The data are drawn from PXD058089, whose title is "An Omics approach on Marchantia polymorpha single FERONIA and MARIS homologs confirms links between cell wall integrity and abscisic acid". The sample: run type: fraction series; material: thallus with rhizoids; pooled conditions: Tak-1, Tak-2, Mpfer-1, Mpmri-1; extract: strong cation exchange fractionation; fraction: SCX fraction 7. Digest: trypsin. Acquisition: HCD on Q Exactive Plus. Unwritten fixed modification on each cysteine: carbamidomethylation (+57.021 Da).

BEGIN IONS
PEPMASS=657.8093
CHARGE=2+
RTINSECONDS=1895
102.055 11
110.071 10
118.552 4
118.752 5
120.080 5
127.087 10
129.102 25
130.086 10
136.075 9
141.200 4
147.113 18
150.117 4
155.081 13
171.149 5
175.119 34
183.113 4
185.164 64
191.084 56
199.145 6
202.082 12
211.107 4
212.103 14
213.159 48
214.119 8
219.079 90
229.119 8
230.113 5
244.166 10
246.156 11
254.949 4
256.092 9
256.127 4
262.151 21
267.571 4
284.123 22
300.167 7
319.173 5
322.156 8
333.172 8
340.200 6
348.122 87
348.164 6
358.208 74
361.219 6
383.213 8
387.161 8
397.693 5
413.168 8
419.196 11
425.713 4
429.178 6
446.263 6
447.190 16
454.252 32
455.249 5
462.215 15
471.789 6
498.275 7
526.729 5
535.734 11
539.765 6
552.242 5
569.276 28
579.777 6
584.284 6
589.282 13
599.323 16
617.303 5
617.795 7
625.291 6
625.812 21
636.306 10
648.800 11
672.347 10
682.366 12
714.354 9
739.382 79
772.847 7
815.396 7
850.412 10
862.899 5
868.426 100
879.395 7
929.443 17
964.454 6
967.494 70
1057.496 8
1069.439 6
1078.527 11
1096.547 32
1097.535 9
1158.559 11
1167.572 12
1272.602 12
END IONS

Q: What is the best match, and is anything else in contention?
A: M(+15.99)AEVEGLDAHAR (prob. 0.99)

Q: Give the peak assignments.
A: 102.06 is E immonium | 110.07 is H immonium | 155.08 is b2-CH4SO | 175.12 is y1 | 191.08 is a2 | 211.11 is int(EV-H2O) | 219.08 is b2 | 229.12 is int(EV) | 246.16 is y2 | 284.12 is b3-CH4SO | 333.17 is y6-NH3(2+) | 348.12 is b3 | 383.21 is y3 | 419.20 is a4 | 425.71 is y8-H2O(2+) | 429.18 is b4-H2O | 447.19 is b4 | 454.25 is y4 | 539.77 is y10-H2O(2+) | 569.28 is y5 | 584.28 is y11(2+) | 625.81 is precursor-CH4SO(2+) | 648.80 is precursor-H2O(2+) | 682.37 is y6 | 739.38 is y7 | 850.41 is y8-H2O | 868.43 is y8 | 967.49 is y9 | 1078.53 is y10-H2O | 1096.55 is y10 | 1167.57 is y11
Likely co-fragmented peptide: IVVNSNANTQNTDTHVSR (3+, m/z 657.33): 213.16 is b2 | 262.15 is y2 | 361.22 is y3 | 498.28 is y4 | 599.32 is y5 | 714.35 is y6 | 815.40 is y7 | 929.44 is y8 | 1057.50 is y9